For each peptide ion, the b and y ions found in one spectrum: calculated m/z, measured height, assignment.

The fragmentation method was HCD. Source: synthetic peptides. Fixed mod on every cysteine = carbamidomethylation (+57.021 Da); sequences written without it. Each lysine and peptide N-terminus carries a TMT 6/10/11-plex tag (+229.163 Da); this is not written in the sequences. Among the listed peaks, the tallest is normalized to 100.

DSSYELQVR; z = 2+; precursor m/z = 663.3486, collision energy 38
175.119 | 100.0 y1
258.169 | 2.0 y4^2
274.187 | 13.0 y2
345.197 | 49.0 b1
402.246 | 7.0 y3
432.229 | 12.0 b2
515.330 | 40.0 y4
519.261 | 23.0 b3
644.373 | 5.0 y5
682.325 | 29.0 b4
807.436 | 5.0 y6
811.367 | 70.0 b5
894.468 | 6.0 y7
924.451 | 25.0 b6
981.500 | 31.0 y8
1052.510 | 17.0 b7
1151.578 | 6.0 b8

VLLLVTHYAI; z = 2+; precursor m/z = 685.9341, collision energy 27
329.239 | 2.0 b1
366.202 | 4.0 y3
442.323 | 1.0 b2
503.261 | 8.0 y4
503.337 | 68.0 b7^2
555.407 | 2.0 b3
584.868 | 100.0 b8^2
604.309 | 5.0 y5
620.387 | 100.0 b9^2
668.491 | 7.0 b4
703.377 | 1.0 y6
767.559 | 12.0 b5
868.607 | 22.0 b6
1005.666 | 4.0 b7

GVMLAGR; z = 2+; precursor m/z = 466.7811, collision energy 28
175.119 | 78.0 y1
232.140 | 22.0 y2
287.192 | 20.3 b1
303.178 | 8.5 y3
386.260 | 35.6 b2
416.262 | 10.2 y4
517.301 | 76.3 b3
547.302 | 23.7 y5
630.385 | 100.0 b4
646.370 | 13.6 y6
701.422 | 83.1 b5
758.443 | 67.8 b6

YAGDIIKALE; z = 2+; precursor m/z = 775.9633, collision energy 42
393.234 | 33.0 b1
464.271 | 13.0 b2
521.292 | 6.0 b3
610.376 | 29.0 b7^2
636.319 | 100.0 b4
645.895 | 15.0 b8^2
689.440 | 19.0 y4
702.437 | 6.0 b9^2
749.403 | 32.0 b5
802.524 | 10.0 y5
862.487 | 21.0 b6
915.608 | 9.0 y6
1030.635 | 3.0 y7
1087.656 | 5.0 y8
1158.693 | 5.0 y9

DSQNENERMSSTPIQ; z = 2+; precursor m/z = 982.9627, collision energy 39
147.076 | 63.0 y1
260.160 | 27.0 y2
345.197 | 100.0 b1
357.213 | 40.0 y3
432.229 | 30.0 b2
458.261 | 6.0 y4
560.288 | 29.0 b3
601.784 | 19.0 b8^2
667.304 | 3.0 b9^2
674.331 | 30.0 b4
710.820 | 8.0 b10^2
754.336 | 11.0 b11^2
803.373 | 29.0 b5
804.860 | 11.0 b12^2
853.386 | 6.0 b13^2
909.928 | 9.0 b14^2
917.416 | 17.0 b6
919.467 | 15.0 y8
1046.459 | 17.0 b7
1162.552 | 8.0 y10
1291.595 | 3.0 y11
1405.638 | 4.0 y12
1420.632 | 2.0 b10
1507.664 | 2.0 b11
1533.696 | 2.0 y13
1608.712 | 2.0 b12
1620.728 | 14.0 y14

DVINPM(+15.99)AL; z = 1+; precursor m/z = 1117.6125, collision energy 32
345.197 | 21.0 b1
350.174 | 2.0 y3
444.266 | 44.0 b2
447.227 | 13.0 y4
557.350 | 48.0 b3
561.270 | 2.0 y5
671.393 | 100.0 b4
768.445 | 8.0 b5
915.481 | 6.0 b6
986.518 | 5.0 b7

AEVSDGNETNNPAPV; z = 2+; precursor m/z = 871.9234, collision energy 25
215.139 | 100.0 y2
383.229 | 18.0 y4
497.272 | 2.0 y5
529.318 | 7.0 b3
616.350 | 3.0 b4
731.377 | 6.0 b5
788.399 | 2.0 b6
902.442 | 5.0 b7
1031.484 | 9.0 b8
1132.532 | 7.0 b9
1246.575 | 9.0 b10
1360.618 | 30.0 b11
1528.708 | 35.0 b13

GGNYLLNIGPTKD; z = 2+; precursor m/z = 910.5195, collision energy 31
287.192 | 13.3 b1
344.213 | 13.3 b2
458.256 | 13.3 b3
491.303 | 13.3 y2
621.319 | 26.7 b4
689.403 | 33.3 y4
734.403 | 46.7 b5
746.425 | 100.0 y5
844.001 | 33.3 b12^2
847.488 | 60.0 b6
859.509 | 26.7 y6
961.530 | 46.7 b7
973.552 | 46.7 y7
1074.615 | 33.3 b8
1086.636 | 20.0 y8
1131.636 | 13.3 b9
1199.720 | 6.7 y9

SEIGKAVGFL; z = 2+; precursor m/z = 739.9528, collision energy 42
132.102 | 1.0 y1
279.170 | 4.0 y2
317.202 | 35.0 b1
446.245 | 100.0 b2
487.308 | 58.0 b5^2
522.826 | 74.0 b6^2
559.329 | 35.0 b3
572.361 | 34.0 b7^2
600.871 | 34.0 b8^2
616.350 | 22.0 b4
674.405 | 10.0 b9^2
863.555 | 6.0 y6
920.577 | 20.0 y7
973.608 | 3.0 b5
1033.661 | 7.0 y8
1044.645 | 6.0 b6
1162.703 | 8.0 y9
1200.735 | 2.0 b8

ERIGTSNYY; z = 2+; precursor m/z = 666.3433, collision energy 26
182.081 | 7.0 y1
345.145 | 16.0 y2
359.213 | 6.0 b1
393.737 | 4.0 b5^2
437.253 | 5.0 b6^2
459.187 | 1.0 y3
494.275 | 42.0 b7^2
575.806 | 100.0 b8^2
628.398 | 2.0 b3
786.467 | 1.0 b5
817.373 | 2.0 y7
873.499 | 3.0 b6
973.474 | 7.0 y8
987.542 | 16.0 b7
1150.605 | 5.0 b8

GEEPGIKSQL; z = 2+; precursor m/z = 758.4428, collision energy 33
287.192 | 7.7 b1
416.234 | 38.5 b2
545.277 | 100.0 b3
585.350 | 53.9 b7^2
628.866 | 30.8 b8^2
692.895 | 61.5 b9^2
699.351 | 7.7 b5
704.450 | 23.1 y4
812.435 | 15.4 b6
971.609 | 69.2 y7
1100.651 | 15.4 y8

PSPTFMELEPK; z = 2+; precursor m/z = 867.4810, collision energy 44
327.223 | 3.0 b1
376.276 | 24.0 y1
414.255 | 41.0 b2
473.328 | 100.0 y2
511.308 | 1.0 b3
602.371 | 5.0 y3
612.355 | 12.0 b4
715.455 | 4.0 y4
759.424 | 17.0 b5
844.498 | 3.0 y5
890.464 | 11.0 b6
975.538 | 2.0 y6
1019.507 | 19.0 b7
1132.591 | 4.0 b8
1261.634 | 3.0 b9
1320.707 | 1.0 y9

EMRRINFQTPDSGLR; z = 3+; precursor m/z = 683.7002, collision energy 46
175.119 | 78.0 y1
288.203 | 4.0 y2
322.672 | 1.0 y6^2
323.681 | 2.0 b3^2
345.224 | 4.0 y3
359.213 | 20.0 b1
401.731 | 2.0 b4^2
432.257 | 100.0 y4
458.273 | 3.0 b5^2
490.253 | 10.0 b2
515.295 | 3.0 b6^2
547.283 | 6.0 y5
588.829 | 8.0 b7^2
644.336 | 25.0 y6
646.354 | 5.0 b3
652.858 | 3.0 b8^2
702.373 | 3.0 y12^2
745.384 | 5.0 y7
809.422 | 5.0 b11^2
873.442 | 5.0 y8
1020.511 | 4.0 y9
1134.554 | 3.0 y10
1247.638 | 1.0 y11

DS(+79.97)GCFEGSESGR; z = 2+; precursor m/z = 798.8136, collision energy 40
175.119 | 100.0 y1
232.140 | 47.0 y2
319.172 | 74.0 y3
345.197 | 85.0 b1
448.215 | 5.0 y4
512.195 | 6.0 b2
592.269 | 69.0 y6
721.311 | 13.0 y7
729.248 | 5.0 b4
868.380 | 14.0 y8
876.316 | 5.0 b5
1005.359 | 5.0 b6
1028.410 | 5.0 y9
1085.432 | 32.0 y10